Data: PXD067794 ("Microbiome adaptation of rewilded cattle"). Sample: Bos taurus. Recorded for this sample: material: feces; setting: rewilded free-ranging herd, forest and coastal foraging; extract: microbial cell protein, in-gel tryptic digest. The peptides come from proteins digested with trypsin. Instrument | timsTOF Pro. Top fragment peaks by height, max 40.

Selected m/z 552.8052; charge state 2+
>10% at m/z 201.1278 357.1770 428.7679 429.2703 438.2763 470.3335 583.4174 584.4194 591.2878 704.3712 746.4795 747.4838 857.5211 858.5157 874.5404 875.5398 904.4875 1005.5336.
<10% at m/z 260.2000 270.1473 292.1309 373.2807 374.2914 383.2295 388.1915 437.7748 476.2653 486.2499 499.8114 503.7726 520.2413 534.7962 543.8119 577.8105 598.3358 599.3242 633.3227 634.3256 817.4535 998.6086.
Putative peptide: VTSILDW[Oxidation]VR, moderate
Fragment ions: 270.15 b3-H2O, 383.23 b4-H2O, 476.27 y3, 591.29 y4, 704.37 y5, 817.45 y6, 904.49 y7, 1005.53 y8